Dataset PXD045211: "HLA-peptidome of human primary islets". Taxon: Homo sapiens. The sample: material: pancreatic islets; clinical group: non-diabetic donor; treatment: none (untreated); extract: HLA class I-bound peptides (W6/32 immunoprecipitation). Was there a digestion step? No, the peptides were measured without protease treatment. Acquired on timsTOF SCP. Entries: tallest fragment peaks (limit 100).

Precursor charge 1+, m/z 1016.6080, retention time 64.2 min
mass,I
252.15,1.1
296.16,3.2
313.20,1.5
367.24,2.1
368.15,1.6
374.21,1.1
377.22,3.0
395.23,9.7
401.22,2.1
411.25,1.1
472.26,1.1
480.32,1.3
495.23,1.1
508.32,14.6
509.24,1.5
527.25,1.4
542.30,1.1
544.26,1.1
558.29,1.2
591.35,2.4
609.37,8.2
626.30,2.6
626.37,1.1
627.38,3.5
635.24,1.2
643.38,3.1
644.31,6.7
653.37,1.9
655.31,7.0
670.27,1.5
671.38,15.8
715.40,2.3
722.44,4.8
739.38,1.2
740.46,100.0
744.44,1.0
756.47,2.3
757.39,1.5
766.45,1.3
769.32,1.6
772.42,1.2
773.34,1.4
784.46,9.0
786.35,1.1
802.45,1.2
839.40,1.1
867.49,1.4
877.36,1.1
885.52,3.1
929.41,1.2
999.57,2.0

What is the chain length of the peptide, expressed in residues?
Its length is 9 residues.

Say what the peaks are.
[(296.16, "internal-PPT"), (374.21, "b3"), (395.23, "internal-PPTV"), (508.32, "internal-PPTVI"), (609.37, "internal-PPTVIT"), (643.38, "a6"), (653.37, "b6-18"), (671.38, "b6"), (722.44, "y7-18"), (740.46, "y7"), (756.47, "a7"), (766.45, "b7-18"), (784.46, "b7"), (867.49, "b8-18"), (885.52, "b8"), (999.57, "parent-17")]

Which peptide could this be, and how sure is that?
#1 YLPPTVITI | confident, 99%